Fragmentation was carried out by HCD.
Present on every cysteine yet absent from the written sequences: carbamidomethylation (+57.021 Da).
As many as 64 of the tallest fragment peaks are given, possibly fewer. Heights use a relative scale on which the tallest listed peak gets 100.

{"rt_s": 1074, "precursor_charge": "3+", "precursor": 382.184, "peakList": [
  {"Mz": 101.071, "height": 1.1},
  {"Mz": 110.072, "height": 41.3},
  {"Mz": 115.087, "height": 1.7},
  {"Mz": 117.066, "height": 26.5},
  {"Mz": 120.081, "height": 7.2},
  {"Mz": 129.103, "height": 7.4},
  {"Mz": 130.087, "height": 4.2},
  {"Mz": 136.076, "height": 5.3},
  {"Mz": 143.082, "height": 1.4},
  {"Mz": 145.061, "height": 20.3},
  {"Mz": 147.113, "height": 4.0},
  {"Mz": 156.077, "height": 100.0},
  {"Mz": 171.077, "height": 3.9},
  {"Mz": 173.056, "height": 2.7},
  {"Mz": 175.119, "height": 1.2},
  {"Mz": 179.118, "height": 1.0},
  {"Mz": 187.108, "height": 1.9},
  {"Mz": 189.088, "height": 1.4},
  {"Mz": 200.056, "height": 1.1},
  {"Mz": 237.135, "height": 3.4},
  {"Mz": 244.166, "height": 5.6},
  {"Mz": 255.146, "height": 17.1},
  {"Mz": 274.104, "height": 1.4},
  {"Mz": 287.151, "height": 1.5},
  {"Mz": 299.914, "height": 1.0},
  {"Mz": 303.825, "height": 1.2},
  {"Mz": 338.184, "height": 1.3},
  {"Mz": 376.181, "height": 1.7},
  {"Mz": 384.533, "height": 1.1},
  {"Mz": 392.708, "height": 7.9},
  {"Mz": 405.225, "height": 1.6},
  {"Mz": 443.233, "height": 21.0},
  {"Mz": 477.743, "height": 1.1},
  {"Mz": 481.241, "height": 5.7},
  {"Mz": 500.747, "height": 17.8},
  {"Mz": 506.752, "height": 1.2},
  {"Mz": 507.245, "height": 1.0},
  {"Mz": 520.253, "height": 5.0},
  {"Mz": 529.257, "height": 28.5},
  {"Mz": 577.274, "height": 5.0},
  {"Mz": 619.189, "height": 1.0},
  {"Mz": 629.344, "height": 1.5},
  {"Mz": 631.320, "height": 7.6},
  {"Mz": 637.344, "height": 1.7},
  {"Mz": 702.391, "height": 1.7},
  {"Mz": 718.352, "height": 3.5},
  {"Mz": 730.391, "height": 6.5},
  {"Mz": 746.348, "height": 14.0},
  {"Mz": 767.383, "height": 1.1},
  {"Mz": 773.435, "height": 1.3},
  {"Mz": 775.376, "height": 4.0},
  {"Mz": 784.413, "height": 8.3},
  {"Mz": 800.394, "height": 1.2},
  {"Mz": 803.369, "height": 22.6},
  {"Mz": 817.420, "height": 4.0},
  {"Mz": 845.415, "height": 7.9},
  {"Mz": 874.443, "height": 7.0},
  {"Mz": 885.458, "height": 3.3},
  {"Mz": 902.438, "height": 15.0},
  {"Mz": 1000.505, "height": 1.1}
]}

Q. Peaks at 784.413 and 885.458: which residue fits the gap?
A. gap=101.045; residue=threonine (T); residue mass=101.048

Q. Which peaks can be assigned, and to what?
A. 156.08 -> y1 +H | 255.15 -> y2 +V | 481.24 -> y4 +PE | 637.34 -> y5 +R | 784.41 -> y6 +F | 392.71 -> y6++ | 885.46 -> y7 +T | 443.23 -> y7++ | 500.75 -> y8++ +N(deam) | 529.26 -> y9++ +G | 145.06 -> b2 +SG | 237.14 -> y2-H2O | 767.38 -> y6-NH3 | 520.25 -> y9-H2O++ | 117.07 -> a2 | 376.18 -> precursor-H2O+++ | 173.06 -> internal GN(deam) | 274.10 -> internal GN(deam)T | 405.23 -> internal TFR | 110.07 -> immonium H | 120.08 -> immonium F

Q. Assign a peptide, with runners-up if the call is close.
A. SGN(deam)TFRPEVH (0.99)

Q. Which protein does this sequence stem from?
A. Immunoglobulin alpha-2 heavy chain (P0DOX2), residues 324 to 333; it is shared, with other genes numbering 2.

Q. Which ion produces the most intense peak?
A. mz=156.077; ion=y1; description=the last residue (H), charge 1+